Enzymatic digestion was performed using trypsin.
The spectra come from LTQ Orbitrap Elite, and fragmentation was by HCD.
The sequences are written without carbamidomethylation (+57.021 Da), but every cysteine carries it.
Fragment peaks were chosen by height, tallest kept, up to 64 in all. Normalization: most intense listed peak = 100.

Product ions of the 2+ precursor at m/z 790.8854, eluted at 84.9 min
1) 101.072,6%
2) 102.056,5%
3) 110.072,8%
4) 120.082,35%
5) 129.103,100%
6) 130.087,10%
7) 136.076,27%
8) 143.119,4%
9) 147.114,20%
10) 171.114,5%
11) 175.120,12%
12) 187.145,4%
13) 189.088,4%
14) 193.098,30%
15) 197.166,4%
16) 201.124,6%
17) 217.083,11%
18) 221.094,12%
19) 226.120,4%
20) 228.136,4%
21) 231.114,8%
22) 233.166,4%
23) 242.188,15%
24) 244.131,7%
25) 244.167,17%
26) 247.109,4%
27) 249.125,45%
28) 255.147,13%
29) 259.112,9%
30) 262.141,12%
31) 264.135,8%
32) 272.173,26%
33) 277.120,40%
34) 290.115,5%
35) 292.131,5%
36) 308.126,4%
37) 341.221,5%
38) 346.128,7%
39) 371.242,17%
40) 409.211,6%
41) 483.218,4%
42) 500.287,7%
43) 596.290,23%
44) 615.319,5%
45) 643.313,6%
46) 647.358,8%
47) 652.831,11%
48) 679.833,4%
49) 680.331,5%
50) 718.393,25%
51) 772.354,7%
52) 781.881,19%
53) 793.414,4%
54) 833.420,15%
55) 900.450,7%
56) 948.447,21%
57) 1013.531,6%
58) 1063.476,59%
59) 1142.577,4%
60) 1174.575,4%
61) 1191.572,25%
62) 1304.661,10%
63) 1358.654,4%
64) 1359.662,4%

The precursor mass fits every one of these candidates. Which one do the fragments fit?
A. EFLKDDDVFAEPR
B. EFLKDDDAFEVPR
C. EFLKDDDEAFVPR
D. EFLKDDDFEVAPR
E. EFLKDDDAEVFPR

Answer: B
The b and y ion matches total 11 for A, 14 for B, 12 for C, 11 for D and 12 for E.

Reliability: confident, 99%
Peak labels: 175.120 y1 +R, 272.173 y2 +P, 371.242 y3 +V, 500.287 y4 +E, 647.358 y5 +F, 718.393 y6 +A, 833.420 y7 +D, 948.447 y8 +D, 1063.476 y9 +D, 1191.572 y10 +K, 596.290 y10^2, 1304.661 y11 +L, 652.831 y11^2, 277.120 b2 +EF, 255.147 y2-NH3, 259.112 b2-H2O, 615.319 b5-H2O, 102.056 a1, 249.125 a2, 781.881 precursor-H2O^2, 242.188 internal LK, 244.131 internal KD, 120.082 Imm-F
Probably co-isolated: GYSEELKESFFDK [z=2] - 147.114 y1, 221.094 b2, 262.141 y2, 308.126 b3, 409.211 y3, 643.313 y5, 772.354 y6, 900.450 y7, 1013.531 y8, 1142.577 y9, 1358.654 y11